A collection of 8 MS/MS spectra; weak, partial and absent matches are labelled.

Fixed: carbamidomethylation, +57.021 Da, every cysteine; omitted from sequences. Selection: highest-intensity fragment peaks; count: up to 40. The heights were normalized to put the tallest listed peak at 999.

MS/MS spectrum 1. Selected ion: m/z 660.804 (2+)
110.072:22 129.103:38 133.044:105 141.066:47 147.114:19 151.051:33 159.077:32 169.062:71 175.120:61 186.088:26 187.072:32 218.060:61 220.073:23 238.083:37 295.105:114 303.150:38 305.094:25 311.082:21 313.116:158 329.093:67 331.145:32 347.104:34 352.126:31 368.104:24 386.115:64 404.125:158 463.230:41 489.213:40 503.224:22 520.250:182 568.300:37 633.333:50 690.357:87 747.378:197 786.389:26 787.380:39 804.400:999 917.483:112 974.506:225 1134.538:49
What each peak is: y10 at 804.400, y12 at 974.506, y9 at 747.378, y6 at 520.250, b4 at 404.125, y11 at 917.483, C(cam) immonium at 133.044, y8 at 690.357, b2-H2O at 169.062, b3-H2O at 329.093, b4-H2O at 386.115, y1 at 175.120, internal CG at 218.060, y7 at 633.333, y13 at 1134.538, y5 at 463.230, y10-NH3 at 787.380, b3 at 347.104, internal CGI at 331.145, b2 at 187.072, a2 at 159.077, y10-H2O at 786.389, internal SCG at 305.094, y6-NH3 at 503.224
Best hit: [+42.0106]-GSCGIGGGIGGGSSR
Confidence: medium

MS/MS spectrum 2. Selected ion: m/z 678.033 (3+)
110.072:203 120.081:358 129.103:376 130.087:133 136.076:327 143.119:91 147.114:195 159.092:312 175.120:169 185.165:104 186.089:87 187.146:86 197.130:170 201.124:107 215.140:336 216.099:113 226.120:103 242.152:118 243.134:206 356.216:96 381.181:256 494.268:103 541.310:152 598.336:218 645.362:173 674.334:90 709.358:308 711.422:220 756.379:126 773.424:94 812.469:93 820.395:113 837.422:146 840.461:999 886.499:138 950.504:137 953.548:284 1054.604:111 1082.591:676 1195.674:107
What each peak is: b7 at 840.461, b9 at 1082.591, y1-H2O at 129.103, internal TL at 215.140, y6 at 709.358, b8 at 953.548, y3 at 381.181, b6 at 711.422, b5 at 598.336, internal LE at 243.134, y1 at 147.114, y6-CH4SO at 645.362, internal TL-H2O at 197.130, b4 at 541.310, y7 at 837.422, y8-CH4SO at 886.499, y8 at 950.504, y1-NH3 at 130.087, internal LQ at 242.152, internal QS at 216.099, y7-NH3 at 820.395, internal LS at 201.124, b10 at 1195.674, y4 at 494.268, b6²⁺ at 356.216, y7-CH4SO at 773.424, a7 at 812.469, internal QG at 186.089, internal TL-CO at 187.146
Best hit: [+42.0106]-RTLQGLEIELQSQLSM[+15.9949]K
Confidence: low
Alternatives: [+42.0106]-RTIQGLEIELQSQLSM[+15.9949]K, low
The sequence fits with Ile and with Leu.

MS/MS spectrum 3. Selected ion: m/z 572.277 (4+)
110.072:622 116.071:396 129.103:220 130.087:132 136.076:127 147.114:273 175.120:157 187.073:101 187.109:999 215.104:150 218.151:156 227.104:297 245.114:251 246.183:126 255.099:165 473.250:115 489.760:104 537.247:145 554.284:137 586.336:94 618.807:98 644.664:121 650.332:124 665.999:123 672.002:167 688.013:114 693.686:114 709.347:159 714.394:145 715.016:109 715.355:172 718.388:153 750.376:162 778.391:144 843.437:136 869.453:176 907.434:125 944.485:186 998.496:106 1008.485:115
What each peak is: H immonium at 110.072, a1 at 116.071, a2 at 245.114, y8-CH4SO at 944.485, y18³⁺ 13C at 715.355, y17³⁺ at 672.002, b2-H2O at 255.099, y1 at 175.120, y6-CH4SO at 714.394, y4 at 537.247, y6 at 778.391, y7-CH4SO at 843.437, y7 at 907.434, y5 at 650.332, y4-CH4SO at 473.250, y8 at 1008.485, y18³⁺ at 715.016, y17-H2O²⁺ at 998.496, y5-CH4SO at 586.336
Best hit: [+42.0106]-TEELNREVAGHTEQLQM[+15.9949]SR
Confidence: low

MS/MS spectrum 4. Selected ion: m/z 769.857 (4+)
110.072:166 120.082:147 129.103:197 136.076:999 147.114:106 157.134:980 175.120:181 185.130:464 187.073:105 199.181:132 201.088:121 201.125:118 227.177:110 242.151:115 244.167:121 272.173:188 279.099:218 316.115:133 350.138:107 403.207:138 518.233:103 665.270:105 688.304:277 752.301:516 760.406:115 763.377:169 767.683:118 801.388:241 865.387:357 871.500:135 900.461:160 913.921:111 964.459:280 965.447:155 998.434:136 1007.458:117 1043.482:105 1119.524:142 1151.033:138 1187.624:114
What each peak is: Y immonium at 136.076, a2 at 157.134, y6 at 752.301, b2 at 185.130, y7 at 865.387, y8 at 964.459, y6-CH4SO at 688.304, b14²⁺ at 801.388, internal YD at 279.099, y1 at 175.120, H immonium at 110.072, y8-CH4SO at 900.461, y3 at 403.207, y20²⁺ at 1151.033, b18-H2O²⁺ at 998.434, internal DAE at 316.115, internal AE at 201.088, y20³⁺ at 767.683, internal LS at 201.125, b18²⁺ at 1007.458, y16²⁺ at 913.921, internal YDA at 350.138, y18²⁺ at 1043.482, internal DA at 187.073, y5 at 665.270, y4 at 518.233
Best hit: ALYDAELSQMQTHISDTSVVLSM[+15.9949]DNNR, carrying a sodium ion in place of a proton (+21.982 Da) at an undetermined site
Confidence: fairly high

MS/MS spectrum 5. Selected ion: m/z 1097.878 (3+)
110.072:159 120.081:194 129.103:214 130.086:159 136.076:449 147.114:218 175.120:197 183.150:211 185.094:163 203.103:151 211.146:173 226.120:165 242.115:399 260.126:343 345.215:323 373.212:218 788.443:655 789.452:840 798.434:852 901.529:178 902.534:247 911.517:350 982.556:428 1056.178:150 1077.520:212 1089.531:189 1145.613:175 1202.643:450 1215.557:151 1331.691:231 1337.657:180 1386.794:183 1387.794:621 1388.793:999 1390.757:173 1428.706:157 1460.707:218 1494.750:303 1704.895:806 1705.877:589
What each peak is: -
Best hit: not identified

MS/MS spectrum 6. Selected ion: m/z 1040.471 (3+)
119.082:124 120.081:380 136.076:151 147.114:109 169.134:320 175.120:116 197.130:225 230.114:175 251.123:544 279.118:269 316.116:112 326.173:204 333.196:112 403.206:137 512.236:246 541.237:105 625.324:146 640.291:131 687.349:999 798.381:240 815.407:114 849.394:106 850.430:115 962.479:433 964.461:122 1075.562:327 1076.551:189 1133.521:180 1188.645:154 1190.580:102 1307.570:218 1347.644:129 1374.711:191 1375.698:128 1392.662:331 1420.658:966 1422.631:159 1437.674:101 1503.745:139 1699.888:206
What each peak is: y25²⁺ at 1420.658, a2 at 251.123, F immonium at 120.081, b2 at 279.118, y3 at 403.206, y1 at 175.120, internal DAE at 316.116, y7 at 849.394, y13 at 1437.674
Best hit: MFFDAELSQM[+15.9949]QTHVSDTSVVLSMDNNR picked at isotope +1
Confidence: low
Alternatives: MFFDAELSQM[+15.9949]Q[+0.9840]THVSDTSVVLSMDNNR, very low

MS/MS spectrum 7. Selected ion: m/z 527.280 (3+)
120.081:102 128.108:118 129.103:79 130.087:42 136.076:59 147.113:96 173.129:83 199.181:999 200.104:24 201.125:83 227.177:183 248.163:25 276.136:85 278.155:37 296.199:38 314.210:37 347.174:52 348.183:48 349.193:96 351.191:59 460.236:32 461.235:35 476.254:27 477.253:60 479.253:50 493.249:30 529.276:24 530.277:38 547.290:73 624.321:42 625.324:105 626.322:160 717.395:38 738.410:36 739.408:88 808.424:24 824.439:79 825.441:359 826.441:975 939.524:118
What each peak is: a1 at 128.108, y1 at 147.113, y1-H2O at 129.103, Y immonium at 136.076, y1-NH3 at 130.087, b5 at 717.395, y4 at 493.249, y2 at 248.163
Best hit: [+42.0106]-LLREYQELMNTK
Confidence: very low

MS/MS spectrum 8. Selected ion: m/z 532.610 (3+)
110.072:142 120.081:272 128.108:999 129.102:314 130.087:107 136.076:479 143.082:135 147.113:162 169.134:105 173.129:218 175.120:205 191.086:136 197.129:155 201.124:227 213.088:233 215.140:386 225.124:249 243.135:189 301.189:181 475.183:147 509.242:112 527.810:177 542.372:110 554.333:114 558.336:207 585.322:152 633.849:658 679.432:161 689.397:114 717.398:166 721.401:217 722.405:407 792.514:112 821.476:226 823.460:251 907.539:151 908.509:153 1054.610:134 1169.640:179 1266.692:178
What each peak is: a1 at 128.108, Y immonium at 136.076, y1-H2O at 129.102, b5 at 717.398, y1 at 147.113, a5 at 689.397, b4 at 554.333, y4 at 509.242, y1-NH3 at 130.087
Best hit: [+42.0106]-LLREYQELM[+15.9949]NTK
Confidence: very low

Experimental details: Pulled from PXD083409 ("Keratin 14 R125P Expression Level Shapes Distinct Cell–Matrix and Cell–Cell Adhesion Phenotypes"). Derived from Homo sapiens. The sample: material: integrin adhesion complexes from keratinocytes; time: 72 h culture; extract: DTBP-crosslinked integrin adhesion complex isolation, in-gel trypsin digestion. Proteins were cut into peptides with trypsin. Data were collected on Q Exactive HF.